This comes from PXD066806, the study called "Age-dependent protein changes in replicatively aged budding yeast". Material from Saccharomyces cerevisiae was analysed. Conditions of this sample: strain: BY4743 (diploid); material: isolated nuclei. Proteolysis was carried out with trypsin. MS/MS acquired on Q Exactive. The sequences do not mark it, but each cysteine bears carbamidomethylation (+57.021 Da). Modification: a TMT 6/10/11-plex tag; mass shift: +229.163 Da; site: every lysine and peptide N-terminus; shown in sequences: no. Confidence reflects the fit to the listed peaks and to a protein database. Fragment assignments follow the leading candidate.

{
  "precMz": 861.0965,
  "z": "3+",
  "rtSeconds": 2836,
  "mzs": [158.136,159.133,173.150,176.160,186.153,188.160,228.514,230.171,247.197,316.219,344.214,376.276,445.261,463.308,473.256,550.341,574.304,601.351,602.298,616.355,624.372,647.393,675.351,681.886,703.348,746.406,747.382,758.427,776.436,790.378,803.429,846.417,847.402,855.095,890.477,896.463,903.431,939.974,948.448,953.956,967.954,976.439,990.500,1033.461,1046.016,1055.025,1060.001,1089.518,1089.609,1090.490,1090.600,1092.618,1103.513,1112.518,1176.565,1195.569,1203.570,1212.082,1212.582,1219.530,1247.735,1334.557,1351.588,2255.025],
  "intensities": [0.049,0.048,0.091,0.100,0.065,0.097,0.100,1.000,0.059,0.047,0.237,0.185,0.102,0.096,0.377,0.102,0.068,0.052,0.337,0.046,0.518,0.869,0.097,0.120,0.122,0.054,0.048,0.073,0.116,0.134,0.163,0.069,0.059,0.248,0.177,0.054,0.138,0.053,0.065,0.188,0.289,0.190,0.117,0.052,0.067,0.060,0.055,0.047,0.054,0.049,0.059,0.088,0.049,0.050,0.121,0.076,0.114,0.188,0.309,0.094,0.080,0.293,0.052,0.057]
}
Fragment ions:
376.276 → y1+ +K
463.308 → y2+ +S
550.341 → y3+ +S
647.393 → y4+ +P
776.436 → y5+ +E
890.477 → y6+ +N
1247.735 → y7+ +K
624.372 → y7++
681.886 → y8++ +D
746.406 → y9++ +E
803.429 → y11++ +GG
896.463 → y13++ +GE
939.974 → y14++ +S
990.500 → y15++ +T
1055.025 → y16++ +E
344.214 → b1+ +N
473.256 → b2+ +E
602.298 → b3+ +E
703.348 → b4+ +T
790.378 → b5+ +S
847.402 → b6+ +G
976.439 → b7+ +E
1033.461 → b8+ +G
1090.490 → b9+ +G
1219.530 → b10+ +E
1334.557 → b11+ +D
846.417 → b12++ +K
903.431 → b13++ +N
967.954 → b14++ +E
1060.001 → b16++ +PS
1103.513 → b17++ +S
758.427 → y5-H2O+
1046.016 → y16-H2O++
316.219 → a1+
445.261 → a2+
574.304 → a3+
675.351 → a4+
948.448 → a7+
855.095 → p-H2O+++
601.351 → internal KNE
230.171 → whole tag
Sequence: NEETSGEGGEDKNEPSSK
ID confidence: near certain, 99%
Mods: only the fixed ones
Molecular formula: C97[13C]12H176N25[15N]3O43
Matched intensity: 77%
Bonds covered: 17 of 17
Source protein: Mitochondrial import inner membrane translocase subunit TIM50 (TIM50, Q02776)